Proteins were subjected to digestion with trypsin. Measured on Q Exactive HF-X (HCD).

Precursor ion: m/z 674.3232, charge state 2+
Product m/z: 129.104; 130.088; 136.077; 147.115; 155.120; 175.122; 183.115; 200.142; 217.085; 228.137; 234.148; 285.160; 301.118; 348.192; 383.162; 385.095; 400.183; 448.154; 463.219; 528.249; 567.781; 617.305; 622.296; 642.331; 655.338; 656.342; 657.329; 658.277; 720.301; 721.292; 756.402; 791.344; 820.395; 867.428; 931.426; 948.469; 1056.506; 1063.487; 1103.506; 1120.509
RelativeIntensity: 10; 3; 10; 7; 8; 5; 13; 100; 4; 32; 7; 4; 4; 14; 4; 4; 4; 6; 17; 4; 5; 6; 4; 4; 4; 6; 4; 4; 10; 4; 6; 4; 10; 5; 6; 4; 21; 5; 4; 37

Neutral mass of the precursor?
The m/z less the proton mass (1.00728), all multiplied by 2, is 1346.632 Da.

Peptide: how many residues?
Its length is 12 residues.

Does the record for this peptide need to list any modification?
Yes, it has oxidation on M6.

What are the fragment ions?
147.115  y1
234.148  y2
348.192  y3
463.219  y4
820.395  y7
1063.487  y9
1120.509  y10
617.305  y11++
228.137  b2
285.160  b3
528.249  b5
129.104  y1-H2O
130.088  y1-NH3
756.402  y7-CH4SO
931.426  y8-NH3
1056.506  y10-CH4SO
383.162  b4-NH3
200.142  a2
301.118  int GDQ
448.154  int GDQM[Oxidation]

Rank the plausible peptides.
NLGDQM[Oxidation]PLDNSK (confidence 99%)

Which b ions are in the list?
b2, b3 and b5.

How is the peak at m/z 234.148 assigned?
m/z 234.148 is identified as y2, representing the last 2 residues (SK), charge 1+.